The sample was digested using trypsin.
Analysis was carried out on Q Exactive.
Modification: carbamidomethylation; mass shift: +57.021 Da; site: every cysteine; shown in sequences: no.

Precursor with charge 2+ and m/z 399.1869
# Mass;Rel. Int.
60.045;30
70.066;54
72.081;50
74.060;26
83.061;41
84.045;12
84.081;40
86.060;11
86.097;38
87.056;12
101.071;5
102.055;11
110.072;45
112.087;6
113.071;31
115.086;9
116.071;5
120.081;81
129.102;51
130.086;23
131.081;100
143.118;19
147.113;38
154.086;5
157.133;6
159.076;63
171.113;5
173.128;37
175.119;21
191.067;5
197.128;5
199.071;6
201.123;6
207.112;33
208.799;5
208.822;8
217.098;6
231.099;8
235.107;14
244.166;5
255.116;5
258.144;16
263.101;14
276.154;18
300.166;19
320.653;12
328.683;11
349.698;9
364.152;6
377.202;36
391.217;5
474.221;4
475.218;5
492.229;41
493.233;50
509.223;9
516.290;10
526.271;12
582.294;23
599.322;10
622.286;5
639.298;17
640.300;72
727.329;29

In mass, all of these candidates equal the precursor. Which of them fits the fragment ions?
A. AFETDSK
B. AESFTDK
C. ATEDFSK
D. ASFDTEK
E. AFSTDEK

D fits best.

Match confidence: 99%
Explained peaks:
m/z 60.045: S immonium
m/z 74.060: T immonium
m/z 84.045: E-H2O immonium
m/z 84.081: K-NH3 immonium
m/z 102.055: E immonium
m/z 120.081: F immonium
m/z 129.102: y1-H2O
m/z 130.086: y1-NH3
m/z 131.081: a2
m/z 147.113: y1
m/z 159.076: b2
m/z 258.144: y2-H2O
m/z 276.154: y2
m/z 364.152: internal FDT
m/z 377.202: y3
m/z 474.221: y4-H2O
m/z 492.229: y4
m/z 639.298: y5